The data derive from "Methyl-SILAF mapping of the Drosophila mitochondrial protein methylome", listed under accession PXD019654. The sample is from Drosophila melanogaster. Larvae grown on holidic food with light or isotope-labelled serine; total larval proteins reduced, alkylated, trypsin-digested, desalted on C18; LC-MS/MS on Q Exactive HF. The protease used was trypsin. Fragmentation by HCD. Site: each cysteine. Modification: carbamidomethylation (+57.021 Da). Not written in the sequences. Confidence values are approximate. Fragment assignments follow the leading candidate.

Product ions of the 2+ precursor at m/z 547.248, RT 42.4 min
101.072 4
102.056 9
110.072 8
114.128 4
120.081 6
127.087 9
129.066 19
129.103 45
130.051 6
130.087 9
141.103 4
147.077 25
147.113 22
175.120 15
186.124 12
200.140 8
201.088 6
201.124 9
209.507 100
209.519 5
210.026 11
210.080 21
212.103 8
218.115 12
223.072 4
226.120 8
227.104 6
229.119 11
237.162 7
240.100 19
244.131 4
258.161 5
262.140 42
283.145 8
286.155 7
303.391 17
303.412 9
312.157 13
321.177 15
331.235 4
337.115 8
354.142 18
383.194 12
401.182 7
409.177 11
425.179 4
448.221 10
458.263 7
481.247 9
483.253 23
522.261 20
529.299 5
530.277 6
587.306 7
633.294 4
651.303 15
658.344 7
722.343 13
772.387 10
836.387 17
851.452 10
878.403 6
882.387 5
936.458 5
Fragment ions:
* 147.11 = y1 +K
* 262.14 = y2 +D
* 409.18 = y3 +M(ox)
* 522.26 = y4 +L
* 651.30 = y5 +E
* 722.34 = y6 +A
* 836.39 = y7 +N
* 129.10 = y1-H2O
* 130.09 = y1-NH3
* 244.13 = y2-H2O
* 458.26 = y4-CH4SO
* 587.31 = y5-CH4SO
* 633.29 = y5-H2O
* 658.34 = y6-CH4SO
* 772.39 = y7-CH4SO
* 240.10 = b2-H2O
* 354.14 = b3-H2O
* 425.18 = b4-H2O
* 102.06 = a1
* 101.07 = Q immonium
Plausible peptides:
1. EQNAELM(ox)DK, probability 99%
Monoisotopic mass: 1092.4757 Da
Bond coverage: 7 of 8
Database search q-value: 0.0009
Precursor neutral mass: 1092.481 Da
Residues the ladder does not order: E1-Q2